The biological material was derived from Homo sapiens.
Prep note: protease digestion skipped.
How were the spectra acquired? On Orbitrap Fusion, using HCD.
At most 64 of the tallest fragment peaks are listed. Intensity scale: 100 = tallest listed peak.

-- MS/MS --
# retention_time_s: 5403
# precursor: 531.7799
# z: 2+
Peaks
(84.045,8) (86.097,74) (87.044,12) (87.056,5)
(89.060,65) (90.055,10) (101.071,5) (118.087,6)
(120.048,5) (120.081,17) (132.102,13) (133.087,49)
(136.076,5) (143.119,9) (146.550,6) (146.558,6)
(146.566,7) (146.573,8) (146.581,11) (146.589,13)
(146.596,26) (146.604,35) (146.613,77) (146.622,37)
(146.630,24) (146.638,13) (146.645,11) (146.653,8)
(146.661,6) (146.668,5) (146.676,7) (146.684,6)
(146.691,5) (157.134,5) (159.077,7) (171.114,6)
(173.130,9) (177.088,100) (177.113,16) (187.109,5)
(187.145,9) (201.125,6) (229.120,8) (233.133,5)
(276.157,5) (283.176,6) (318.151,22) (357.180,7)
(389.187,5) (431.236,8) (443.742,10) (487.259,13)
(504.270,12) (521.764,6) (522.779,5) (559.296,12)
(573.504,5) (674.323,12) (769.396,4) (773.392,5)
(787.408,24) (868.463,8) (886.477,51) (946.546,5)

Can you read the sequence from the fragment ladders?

Precursor record: m/z 531.7799 | charge 2+ | neutral mass 1061.545 Da.

With water plus a proton (19.018) as the starting point, the y ladder from the C-terminus reads:
y1 90.055: +71.037 = A
y2 177.088: +87.033 = S
y3 276.157: +99.069 = V
y5 504.270: +228.113 = a gap that may be D + L/I, or E + V, or M + P (this step gives no order)
Step from the final y ion to the whole peptide (MH+): 558.28 = an unread stretch

b ions in order from the N-terminus, measured from a proton (1.007):
b2 171.114: +170.107 = a gap that may be A + V, or G + L/I (this step gives no order)
b3 318.151: +147.037 = M(+15.99)
b4 431.236: +113.085 = L/I
b5 559.296: +128.060 = Q
b6 674.323: +115.027 = D
b7 787.408: +113.085 = L/I
b8 886.477: +99.069 = V
MH+ minus water minus the last b ion: 158.06 = a gap that may be A + S, or G + T (this step gives no order)

Sequence with mass gaps: [170.107 Da]M[+15.9949]LQDLVSA. Read L as L or I.

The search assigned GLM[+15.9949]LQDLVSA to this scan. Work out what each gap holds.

170.107 Da is GL, whose residues add up to 170.106.
The peptide's calculated mass is 1061.543 Da.

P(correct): 99%
Marked peaks: 177.088 is y2 | 86.097 is imm. L/I | 886.477 is b8 | 787.408 is b7 | 318.151 is b3 | 504.270 is y5 | 674.323 is b6 | 559.296 is b5 | 90.055 is y1 | 143.119 is a2 | 84.045 is imm. Q-NH3 | 431.236 is b4 | 868.463 is b8-H2O | 159.077 is y2-H2O | 357.180 is internal-LQD | 171.114 is b2 | 389.187 is internal-M[+15.9949]LQ | 101.071 is imm. Q | 276.157 is y3 | 522.779 is p-H2O++ | 769.396 is b7-H2O